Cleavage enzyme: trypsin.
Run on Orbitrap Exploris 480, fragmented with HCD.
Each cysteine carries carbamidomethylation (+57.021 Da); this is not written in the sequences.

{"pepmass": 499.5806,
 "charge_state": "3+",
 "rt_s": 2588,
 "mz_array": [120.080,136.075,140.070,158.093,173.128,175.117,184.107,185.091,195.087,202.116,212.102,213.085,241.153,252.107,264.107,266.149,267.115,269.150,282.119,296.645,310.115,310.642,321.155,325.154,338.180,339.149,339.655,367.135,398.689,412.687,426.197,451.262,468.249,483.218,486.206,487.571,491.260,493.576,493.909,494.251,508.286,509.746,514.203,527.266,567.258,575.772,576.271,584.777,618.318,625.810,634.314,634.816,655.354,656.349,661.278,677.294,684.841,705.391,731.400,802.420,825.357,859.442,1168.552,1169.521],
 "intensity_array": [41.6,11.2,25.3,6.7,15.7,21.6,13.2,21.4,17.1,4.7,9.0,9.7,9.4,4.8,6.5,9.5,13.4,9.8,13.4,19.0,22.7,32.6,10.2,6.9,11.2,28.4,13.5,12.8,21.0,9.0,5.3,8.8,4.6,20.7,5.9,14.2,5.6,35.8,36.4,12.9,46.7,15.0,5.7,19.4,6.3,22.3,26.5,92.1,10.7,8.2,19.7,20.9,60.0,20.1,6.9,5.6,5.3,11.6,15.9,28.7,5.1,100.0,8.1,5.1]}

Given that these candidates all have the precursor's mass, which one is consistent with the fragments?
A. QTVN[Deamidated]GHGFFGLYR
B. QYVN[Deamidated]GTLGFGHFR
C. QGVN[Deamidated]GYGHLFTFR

A

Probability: 0.99
Explained peaks: 120.080 is imm. F | 136.075 is imm. Y | 158.093 is y1-NH3 | 175.117 is y1 | 195.087 is int GH | 202.116 is a2 | 212.102 is b2-H2O | 213.085 is b2-NH3 | 252.107 is int GHG | 310.115 is int N[Deamidated]GH | 310.642 is b6-H2O²⁺ | 321.155 is y2-NH3 | 338.180 is y2 | 339.149 is b7-H2O²⁺ | 367.135 is int N[Deamidated]GHG | 412.687 is b8-H2O²⁺ | 426.197 is b4-H2O | 451.262 is y3 | 483.218 is b5-H2O | 491.260 is y4-NH3 | 493.576 is precursor-H2O³⁺ | 493.909 is precursor-NH3³⁺ | 508.286 is y4 | 527.266 is y9²⁺ | 576.271 is y10-NH3²⁺ | 584.777 is y10²⁺ | 634.314 is y11²⁺ | 634.816 is y11²⁺ 13C | 655.354 is y5 | 677.294 is b7-H2O | 684.841 is y12²⁺ | 802.420 is y6 | 825.357 is b8-NH3 | 859.442 is y7 | 1168.552 is y10